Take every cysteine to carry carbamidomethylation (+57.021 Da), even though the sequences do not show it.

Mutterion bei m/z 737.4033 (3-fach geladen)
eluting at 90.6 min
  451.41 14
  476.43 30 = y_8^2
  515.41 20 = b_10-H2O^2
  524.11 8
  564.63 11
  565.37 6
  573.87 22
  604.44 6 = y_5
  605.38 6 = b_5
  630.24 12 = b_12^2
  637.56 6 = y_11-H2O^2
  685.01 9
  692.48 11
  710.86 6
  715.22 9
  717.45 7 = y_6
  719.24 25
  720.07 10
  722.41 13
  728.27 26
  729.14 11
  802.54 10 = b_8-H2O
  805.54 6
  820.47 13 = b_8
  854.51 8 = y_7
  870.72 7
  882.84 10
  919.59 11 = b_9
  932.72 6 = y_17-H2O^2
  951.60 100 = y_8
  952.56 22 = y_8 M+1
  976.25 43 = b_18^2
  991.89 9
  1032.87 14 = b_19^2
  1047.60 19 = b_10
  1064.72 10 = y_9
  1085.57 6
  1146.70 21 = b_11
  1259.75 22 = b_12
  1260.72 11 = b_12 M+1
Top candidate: RGDYLGGTVQVIPHITNEIK, probability 99%
Elemental formula: C98H160N28O30; Share of listed intensity explained: 65%; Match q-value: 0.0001; Protein match: CTP synthase (pyrG, A6QIX1); Species: Staphylococcus aureus; Residues whose order the peaks leave open: R1-L5, G6-T8, T16-E18

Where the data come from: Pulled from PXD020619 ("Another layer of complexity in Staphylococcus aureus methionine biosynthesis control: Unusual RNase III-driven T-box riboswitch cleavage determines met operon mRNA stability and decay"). Material from Staphylococcus aureus subsp. aureus str. Newman was analysed. Enzymatic digestion was performed using trypsin. Fragmented by CID. MS2 resolution: low (0.5 m/z tolerance).